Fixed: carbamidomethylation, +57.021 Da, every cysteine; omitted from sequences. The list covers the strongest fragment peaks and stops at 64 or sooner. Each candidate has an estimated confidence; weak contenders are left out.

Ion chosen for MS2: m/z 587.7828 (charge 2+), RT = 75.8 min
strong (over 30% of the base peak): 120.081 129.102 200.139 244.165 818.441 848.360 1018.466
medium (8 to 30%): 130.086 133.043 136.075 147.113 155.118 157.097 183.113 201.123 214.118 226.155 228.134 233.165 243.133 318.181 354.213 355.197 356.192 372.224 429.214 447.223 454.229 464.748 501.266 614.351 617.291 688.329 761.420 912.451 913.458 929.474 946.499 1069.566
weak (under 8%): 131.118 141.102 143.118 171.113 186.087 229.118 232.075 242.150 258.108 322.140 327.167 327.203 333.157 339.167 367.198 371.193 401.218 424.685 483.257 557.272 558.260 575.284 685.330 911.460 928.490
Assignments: 147.113 y1 +K, 367.198 y3 +GY, 454.229 y4 +S, 617.291 y5 +Y, 688.329 y6 +A, 848.360 y7 +C, 424.685 y7^2, 1018.466 y9 +GL, 157.097 b1 +(carb)-I, 214.118 b2 +G, 327.203 b3 +L, 130.086 y1-17, 129.102 a1, 322.140 int(AYS), 133.043 imm(C(cam)), 136.075 imm(Y)
Top candidate: (carb)-IGLCAYSGYK, probable, 90%
Mass error: +1.9 ppm | Share of listed intensity explained: 28% | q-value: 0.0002 | Species: Trichoplusia ni | Order taken from the database: G8-Y9

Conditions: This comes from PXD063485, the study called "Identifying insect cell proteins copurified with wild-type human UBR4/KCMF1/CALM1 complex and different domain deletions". This sample is of Trichoplusia ni origin. Conditions of this sample: strain: High Five cells; material: purified recombinant human UBR4/KCMF1/CALM1 complex with copurified insect proteins; extract: HisTrap affinity and size-exclusion purification. Enzyme used for proteolysis: trypsin. Fragmentation was carried out by HCD, with Orbitrap Exploris 480 as the instrument.